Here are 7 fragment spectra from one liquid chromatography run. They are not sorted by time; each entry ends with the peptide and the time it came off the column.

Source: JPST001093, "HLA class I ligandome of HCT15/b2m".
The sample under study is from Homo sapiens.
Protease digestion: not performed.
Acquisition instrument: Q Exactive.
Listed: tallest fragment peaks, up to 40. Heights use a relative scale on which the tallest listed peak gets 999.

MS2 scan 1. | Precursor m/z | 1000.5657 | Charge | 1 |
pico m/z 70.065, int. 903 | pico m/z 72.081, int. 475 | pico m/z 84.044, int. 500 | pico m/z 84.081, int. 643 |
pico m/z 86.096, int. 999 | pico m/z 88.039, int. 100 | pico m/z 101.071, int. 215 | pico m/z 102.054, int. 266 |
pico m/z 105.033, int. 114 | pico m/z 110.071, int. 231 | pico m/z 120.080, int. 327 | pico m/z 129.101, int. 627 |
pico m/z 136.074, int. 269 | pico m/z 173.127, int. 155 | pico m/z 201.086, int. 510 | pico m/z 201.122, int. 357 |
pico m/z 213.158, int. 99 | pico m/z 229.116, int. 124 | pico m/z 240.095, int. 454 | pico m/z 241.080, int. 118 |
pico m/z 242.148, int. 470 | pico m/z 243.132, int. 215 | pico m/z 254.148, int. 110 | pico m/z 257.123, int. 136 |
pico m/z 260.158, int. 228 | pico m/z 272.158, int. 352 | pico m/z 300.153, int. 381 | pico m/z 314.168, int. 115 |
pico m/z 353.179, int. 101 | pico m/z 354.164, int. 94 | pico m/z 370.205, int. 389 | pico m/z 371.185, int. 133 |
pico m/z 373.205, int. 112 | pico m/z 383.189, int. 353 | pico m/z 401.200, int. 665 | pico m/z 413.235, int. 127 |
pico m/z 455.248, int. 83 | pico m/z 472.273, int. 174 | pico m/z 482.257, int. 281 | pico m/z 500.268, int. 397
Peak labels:
260.158	y2 +QL
201.122	b2 +SL
272.158	b3 +A
401.200	b4 +E
500.268	b5 +V
242.148	y2-H2O
370.205	y3-H2O
383.189	b4-H2O
482.257	b5-H2O
173.127	a2
373.205	a4
472.273	a5
300.153	int AEV
314.168	int LAE
413.235	int LAEV
72.081	immonium V
84.044	immonium E-H2O
86.096	immonium L/I
101.071	immonium Q
102.054	immonium E
Sequence: SLAEVLQQL
Conf.: 0.99
Retention time: 74.2 min

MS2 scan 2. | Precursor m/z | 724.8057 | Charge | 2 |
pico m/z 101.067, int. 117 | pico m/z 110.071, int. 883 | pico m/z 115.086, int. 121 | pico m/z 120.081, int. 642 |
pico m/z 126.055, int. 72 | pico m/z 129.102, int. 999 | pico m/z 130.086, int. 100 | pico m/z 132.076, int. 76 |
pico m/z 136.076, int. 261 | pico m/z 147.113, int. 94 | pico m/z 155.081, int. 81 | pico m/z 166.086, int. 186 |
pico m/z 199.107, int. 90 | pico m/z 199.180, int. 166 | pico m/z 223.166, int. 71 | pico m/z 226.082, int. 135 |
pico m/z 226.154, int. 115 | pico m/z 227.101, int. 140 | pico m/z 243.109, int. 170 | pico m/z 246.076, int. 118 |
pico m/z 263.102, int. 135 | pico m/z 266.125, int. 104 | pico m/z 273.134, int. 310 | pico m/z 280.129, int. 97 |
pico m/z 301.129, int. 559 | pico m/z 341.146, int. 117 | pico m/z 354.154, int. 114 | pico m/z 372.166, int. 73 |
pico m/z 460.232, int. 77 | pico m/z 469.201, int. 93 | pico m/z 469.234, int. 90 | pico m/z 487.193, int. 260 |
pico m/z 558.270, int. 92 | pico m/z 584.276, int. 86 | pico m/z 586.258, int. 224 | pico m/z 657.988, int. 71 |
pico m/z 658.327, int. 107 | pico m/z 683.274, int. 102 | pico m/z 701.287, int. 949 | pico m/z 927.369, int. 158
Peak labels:
166.086	y1 +F
280.129	y2 +N
301.129	b2 +HY
372.166	b3 +A
487.193	b4 +D
586.258	b5 +V
701.287	b6 +D
263.102	y2-NH3
354.154	b3-H2O
683.274	b6-H2O
273.134	a2
558.270	a5
199.107	int PE-CO
227.101	int PE
243.109	int NQ
341.146	int PEN
469.201	int PENQ
110.071	immonium H
120.081	immonium F
136.076	immonium Y
Sequence: HYADVDPENQNF
Conf.: 0.99
Retention time: 38.4 min

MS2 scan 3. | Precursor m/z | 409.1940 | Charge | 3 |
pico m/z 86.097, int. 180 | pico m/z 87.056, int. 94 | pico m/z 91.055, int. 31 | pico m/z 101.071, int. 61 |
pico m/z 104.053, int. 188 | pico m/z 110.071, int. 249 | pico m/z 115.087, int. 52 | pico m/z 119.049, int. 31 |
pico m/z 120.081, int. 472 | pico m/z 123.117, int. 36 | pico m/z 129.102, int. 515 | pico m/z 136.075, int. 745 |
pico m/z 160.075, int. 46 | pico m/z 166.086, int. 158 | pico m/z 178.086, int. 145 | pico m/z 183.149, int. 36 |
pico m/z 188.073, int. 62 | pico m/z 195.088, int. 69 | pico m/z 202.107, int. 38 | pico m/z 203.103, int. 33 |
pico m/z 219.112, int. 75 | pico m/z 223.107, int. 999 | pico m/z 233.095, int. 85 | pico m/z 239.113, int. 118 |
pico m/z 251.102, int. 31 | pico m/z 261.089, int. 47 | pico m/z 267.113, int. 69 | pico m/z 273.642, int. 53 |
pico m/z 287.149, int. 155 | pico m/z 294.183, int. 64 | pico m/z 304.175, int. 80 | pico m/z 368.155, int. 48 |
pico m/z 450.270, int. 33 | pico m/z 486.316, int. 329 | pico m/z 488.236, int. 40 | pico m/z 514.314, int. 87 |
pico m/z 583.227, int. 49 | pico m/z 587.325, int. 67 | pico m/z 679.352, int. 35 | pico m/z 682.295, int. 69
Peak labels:
166.086	y1 +F
294.183	y2 +K
450.270	y4 +GV
587.325	y5 +H
488.236	y8^2+ +MEQ
251.102	b2 +SY
233.095	b2-H2O
223.107	a2
195.088	int HG
261.089	int ME
101.071	immonium Q
104.053	immonium M
110.071	immonium H
120.081	immonium F
136.075	immonium Y
Sequence: SYMEQHGVKF
Conf.: 0.98
Retention time: 35.1 min

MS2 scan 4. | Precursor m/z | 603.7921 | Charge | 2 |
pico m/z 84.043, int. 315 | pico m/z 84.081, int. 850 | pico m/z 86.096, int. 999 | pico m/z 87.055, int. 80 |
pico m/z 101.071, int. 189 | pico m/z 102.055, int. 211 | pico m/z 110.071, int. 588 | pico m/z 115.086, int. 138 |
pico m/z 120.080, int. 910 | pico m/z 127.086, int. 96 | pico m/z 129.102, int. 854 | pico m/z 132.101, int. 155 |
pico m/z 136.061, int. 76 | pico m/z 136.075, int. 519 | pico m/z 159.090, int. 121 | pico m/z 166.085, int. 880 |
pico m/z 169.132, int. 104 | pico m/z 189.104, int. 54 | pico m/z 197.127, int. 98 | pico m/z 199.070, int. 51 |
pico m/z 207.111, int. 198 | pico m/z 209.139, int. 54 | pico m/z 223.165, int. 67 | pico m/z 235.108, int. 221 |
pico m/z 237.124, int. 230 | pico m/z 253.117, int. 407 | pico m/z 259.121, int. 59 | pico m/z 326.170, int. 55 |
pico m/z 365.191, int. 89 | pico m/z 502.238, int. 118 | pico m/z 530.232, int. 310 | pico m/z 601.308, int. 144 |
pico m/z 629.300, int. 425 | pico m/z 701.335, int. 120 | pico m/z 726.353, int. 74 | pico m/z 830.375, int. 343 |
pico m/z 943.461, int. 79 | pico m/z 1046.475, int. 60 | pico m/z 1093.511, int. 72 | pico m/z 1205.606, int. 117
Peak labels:
166.085	y1 +F
253.117	y2 +S
530.232	b4
629.300	b5 +V
726.353	b6 +P
235.108	y2-H2O
237.124	a2
502.238	a4
601.308	a5
169.132	int VP-CO
197.127	int VP
326.170	int PVE
365.191	int QHV
84.043	immonium E-H2O
101.071	immonium Q
102.055	immonium E
110.071	immonium H
120.080	immonium F
136.075	immonium Y
Sequence: TYQHVPVESF
Conf.: 0.99
Retention time: 41.7 min

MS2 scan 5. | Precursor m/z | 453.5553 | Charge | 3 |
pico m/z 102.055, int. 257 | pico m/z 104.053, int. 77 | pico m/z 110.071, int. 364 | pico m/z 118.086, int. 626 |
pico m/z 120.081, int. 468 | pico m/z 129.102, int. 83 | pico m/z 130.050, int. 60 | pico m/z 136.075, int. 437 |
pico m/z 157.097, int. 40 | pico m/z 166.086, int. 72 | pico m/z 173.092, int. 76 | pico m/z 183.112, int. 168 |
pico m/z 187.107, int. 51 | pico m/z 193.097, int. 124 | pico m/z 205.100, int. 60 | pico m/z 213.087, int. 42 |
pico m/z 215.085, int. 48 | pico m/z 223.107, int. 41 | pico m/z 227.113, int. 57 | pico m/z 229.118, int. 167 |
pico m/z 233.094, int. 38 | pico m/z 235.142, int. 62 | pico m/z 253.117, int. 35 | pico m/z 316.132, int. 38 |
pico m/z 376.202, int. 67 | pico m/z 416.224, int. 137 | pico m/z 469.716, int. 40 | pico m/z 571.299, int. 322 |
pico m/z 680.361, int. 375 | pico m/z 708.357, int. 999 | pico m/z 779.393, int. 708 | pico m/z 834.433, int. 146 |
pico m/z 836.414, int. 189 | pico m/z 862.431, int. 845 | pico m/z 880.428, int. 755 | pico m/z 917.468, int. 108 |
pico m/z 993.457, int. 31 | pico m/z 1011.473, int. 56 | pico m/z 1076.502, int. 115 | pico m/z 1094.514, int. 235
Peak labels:
118.086	y1 +V
571.299	b4
708.357	b5 +H
779.393	b6 +A
1011.473	b8 +TM
229.118	y2-H2O
862.431	b7-H2O
1094.514	b9-H2O
680.361	a5
173.092	int AT
205.100	int TM-CO
215.085	int TM-H2O
233.094	int TM
102.055	immonium E
104.053	immonium M
110.071	immonium H
Sequence: RLWDHATMTEV
Conf.: 0.99
Retention time: 42.6 min

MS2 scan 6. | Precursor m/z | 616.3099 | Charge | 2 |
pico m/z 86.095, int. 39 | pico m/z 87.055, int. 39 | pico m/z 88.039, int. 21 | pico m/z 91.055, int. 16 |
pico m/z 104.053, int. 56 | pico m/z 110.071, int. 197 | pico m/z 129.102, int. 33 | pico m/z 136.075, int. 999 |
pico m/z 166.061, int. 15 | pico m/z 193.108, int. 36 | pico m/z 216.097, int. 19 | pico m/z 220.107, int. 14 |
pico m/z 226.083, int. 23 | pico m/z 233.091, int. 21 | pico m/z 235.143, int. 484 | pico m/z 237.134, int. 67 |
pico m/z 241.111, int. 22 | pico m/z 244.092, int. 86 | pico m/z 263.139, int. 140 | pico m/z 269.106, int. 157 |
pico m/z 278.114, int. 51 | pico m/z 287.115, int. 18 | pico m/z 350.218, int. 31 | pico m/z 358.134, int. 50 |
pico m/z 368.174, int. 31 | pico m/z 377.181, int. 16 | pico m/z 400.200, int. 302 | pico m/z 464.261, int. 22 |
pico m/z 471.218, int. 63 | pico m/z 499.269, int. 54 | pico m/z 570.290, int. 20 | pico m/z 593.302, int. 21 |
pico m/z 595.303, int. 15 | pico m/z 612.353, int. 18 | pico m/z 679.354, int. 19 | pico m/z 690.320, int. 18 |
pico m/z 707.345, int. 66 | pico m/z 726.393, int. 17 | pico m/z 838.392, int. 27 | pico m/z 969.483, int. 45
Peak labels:
400.200	y3 +HMI
499.269	y4 +V
612.353	y5 +L
726.393	y6 +N
263.139	b2 +VY
377.181	b3 +N
969.483	b8
235.143	a2
216.097	int NE-CO
226.083	int NE-H2O
237.134	int VH
241.111	int HM-CO
244.092	int NE
269.106	int HM
278.114	int YN
350.218	int LVH
358.134	int NEN
368.174	int VHM
464.261	int NLVH
471.218	int NENL
86.095	immonium L/I
87.055	immonium N
104.053	immonium M
110.071	immonium H
136.075	immonium Y
Sequence: VYNENLVHMI
Conf.: 0.99
Retention time: 53.3 min

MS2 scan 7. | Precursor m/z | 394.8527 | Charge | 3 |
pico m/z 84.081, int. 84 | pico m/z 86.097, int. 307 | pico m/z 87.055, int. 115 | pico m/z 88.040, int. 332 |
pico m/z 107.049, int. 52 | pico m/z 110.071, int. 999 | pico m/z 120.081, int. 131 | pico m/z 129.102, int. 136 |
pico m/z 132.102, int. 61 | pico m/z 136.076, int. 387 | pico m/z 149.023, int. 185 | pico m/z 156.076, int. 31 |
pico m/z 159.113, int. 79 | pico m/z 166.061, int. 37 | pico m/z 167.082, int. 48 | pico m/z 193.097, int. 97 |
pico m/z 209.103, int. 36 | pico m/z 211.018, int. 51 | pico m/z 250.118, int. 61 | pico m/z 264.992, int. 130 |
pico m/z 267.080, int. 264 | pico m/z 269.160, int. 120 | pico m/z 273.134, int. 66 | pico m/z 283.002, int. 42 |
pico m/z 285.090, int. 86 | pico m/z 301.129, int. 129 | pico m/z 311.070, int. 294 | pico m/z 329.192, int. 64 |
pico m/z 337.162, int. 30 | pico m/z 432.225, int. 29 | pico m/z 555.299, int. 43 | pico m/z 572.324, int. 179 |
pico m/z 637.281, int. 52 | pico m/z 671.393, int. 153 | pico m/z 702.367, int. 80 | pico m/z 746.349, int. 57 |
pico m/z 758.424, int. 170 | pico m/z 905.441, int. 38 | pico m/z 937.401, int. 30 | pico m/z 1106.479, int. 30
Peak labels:
132.102	y1 +L
269.160	y2 +H
432.225	y3 +Y
905.441	y7
87.055	a1
250.118	a2
337.162	int HAQ
86.097	immonium L/I
110.071	immonium H
136.076	immonium Y
Sequence: NYHAQHYHL
Conf.: 0.98
Retention time: 22.0 min